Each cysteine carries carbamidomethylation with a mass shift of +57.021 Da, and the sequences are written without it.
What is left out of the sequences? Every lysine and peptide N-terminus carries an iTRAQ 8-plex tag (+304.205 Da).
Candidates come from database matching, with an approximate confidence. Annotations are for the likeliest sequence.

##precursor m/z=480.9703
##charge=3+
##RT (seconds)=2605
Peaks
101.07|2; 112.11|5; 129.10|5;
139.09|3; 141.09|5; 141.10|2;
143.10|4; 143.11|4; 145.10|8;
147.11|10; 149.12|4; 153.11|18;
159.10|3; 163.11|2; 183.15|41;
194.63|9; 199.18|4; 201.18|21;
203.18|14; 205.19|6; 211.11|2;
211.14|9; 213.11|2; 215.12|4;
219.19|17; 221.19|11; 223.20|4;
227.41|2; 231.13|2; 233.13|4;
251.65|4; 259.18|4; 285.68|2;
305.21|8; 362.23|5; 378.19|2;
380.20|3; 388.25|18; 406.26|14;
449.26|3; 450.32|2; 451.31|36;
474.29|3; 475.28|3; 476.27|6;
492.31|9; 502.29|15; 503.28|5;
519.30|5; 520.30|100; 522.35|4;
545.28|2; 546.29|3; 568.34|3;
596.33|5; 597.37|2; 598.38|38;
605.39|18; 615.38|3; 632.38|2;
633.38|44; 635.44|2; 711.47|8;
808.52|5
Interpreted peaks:
451.31  y1
598.38  y2
711.47  y3
808.52  y4
406.26  b1
520.30  b2
633.38  b3
502.29  b2-H2O
503.28  b2-NH3
615.38  b3-H2O
492.31  a2
605.39  a3
183.15  int. LP-CO
211.14  int. LP
305.21  whole tag
What it could be:
1. TNLPIFK [99%]
Modifications: only the fixed ones
Theoretical neutral mass: 1439.8962 Da
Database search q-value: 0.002
Observed mass: 1439.889 Da
Residues the ladder does not order: none

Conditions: Sample origin: Capra hircus. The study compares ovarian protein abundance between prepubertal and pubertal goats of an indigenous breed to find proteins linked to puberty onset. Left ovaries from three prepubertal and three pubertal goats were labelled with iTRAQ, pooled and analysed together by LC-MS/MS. Sample conditions: strain: Anhui white goat; material: ovary; itraq mix: prepubertal and pubertal ovaries. Protease used: trypsin. The instrument used was Q Exactive HF.